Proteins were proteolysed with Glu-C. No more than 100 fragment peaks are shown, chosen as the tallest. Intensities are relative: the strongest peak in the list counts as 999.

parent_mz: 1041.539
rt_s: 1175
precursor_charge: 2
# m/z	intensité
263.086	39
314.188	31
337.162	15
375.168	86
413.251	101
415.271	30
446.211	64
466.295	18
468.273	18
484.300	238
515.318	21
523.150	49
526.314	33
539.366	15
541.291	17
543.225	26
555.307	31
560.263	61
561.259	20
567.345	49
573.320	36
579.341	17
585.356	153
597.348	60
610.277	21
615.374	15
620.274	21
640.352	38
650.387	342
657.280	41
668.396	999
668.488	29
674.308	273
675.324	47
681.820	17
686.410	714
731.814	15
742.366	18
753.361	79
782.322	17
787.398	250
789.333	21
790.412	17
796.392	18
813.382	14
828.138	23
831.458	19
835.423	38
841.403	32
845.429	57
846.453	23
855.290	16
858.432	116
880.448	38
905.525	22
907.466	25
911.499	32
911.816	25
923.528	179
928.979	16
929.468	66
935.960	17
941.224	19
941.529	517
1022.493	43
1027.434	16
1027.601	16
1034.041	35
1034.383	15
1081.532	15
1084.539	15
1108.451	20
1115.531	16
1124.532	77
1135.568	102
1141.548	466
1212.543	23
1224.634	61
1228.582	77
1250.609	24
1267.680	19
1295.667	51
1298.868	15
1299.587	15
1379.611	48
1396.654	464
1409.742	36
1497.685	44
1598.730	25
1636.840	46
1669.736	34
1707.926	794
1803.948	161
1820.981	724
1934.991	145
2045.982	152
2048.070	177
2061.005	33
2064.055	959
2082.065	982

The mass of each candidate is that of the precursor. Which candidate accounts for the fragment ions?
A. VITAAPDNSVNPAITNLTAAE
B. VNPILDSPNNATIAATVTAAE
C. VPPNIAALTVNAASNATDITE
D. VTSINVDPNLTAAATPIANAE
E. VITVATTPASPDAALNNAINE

Candidate E. b and y ions with a match: 1 for A, 3 for B, 1 for C, 1 for D and 16 for E.

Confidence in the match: 0.99
Peaks accounted for: 668.396 (b7-H2O); 2082.065 (precursor); 1820.981 (b19); 686.410 (b7); 941.529 (b10); 1141.548 (y11); 1396.654 (y14); 674.308 (y6); 787.398 (y7); 923.528 (b10-H2O); 1803.948 (b19-NH3); 585.356 (b6); 1934.991 (b20); 858.432 (y8); 1228.582 (y12); 1124.532 (y11-NH3); 929.468 (y9); 560.263 (y5); 1224.634 (b13); 1295.667 (b14); 567.345 (b6-H2O); 1636.840 (b17); 657.280 (y6-NH3); 841.403 (y8-NH3); 1267.680 (a14); 466.295 (b5-H2O)